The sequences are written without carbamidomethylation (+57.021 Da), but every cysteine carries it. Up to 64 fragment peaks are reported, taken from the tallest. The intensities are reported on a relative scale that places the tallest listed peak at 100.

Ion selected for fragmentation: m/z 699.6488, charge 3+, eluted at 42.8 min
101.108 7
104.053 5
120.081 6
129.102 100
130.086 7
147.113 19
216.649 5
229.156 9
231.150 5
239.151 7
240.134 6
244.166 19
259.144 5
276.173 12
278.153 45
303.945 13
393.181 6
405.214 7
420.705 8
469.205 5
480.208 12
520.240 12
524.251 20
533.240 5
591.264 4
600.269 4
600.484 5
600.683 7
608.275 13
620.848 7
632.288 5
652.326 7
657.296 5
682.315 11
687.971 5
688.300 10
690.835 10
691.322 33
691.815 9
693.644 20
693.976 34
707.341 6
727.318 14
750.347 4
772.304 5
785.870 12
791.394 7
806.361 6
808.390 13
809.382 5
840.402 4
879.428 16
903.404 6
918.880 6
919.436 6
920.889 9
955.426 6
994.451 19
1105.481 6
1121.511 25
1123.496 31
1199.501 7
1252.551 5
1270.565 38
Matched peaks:
mz,ion
147.113,y1 +K
244.166,y2 +P
533.240,y4 +CE
727.318,y6 +GH
840.402,y7 +L
420.705,y7++
955.426,y8 +D
1199.501,y10 +DE
806.361,y14++
920.889,y16++ +NN[+0.9840]
393.181,b7++
129.102,y1-H2O
130.086,y1-NH3
239.151,b2-H2O
240.134,b2-NH3
120.081,b2-H2O++
469.205,b4-NH3
918.880,b16-NH3++
693.644,precursor-H2O+++
693.976,precursor-NH3+++
101.108,K immonium
Peptide candidates:
  QKNN[+0.9840]GQNLDEDLGHCEPK [90%]
  QKN[+0.9840]NGQNLDEDLGHCEPK [10%]
Modified residues: deamidation on N4
Calculated monoisotopic mass: 2095.9229 Da
Backbone bonds with an ion: 10 of 17
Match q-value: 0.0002
Protein match: GrpE protein homolog 1, mitochondrial (Grpel1, Q99LP6)
Residues the ladder does not order: Q1-K2, N3-N4, G5-N7, D9-E10, G13-H14, C15-E16

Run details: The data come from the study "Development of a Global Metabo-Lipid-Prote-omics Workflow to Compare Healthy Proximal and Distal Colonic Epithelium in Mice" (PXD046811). In terms of species, the sample is from Mus musculus. Digestion of the proteins employed trypsin. The peptide ions were fragmented by HCD; the mass spectrometer was Q Exactive HF-X.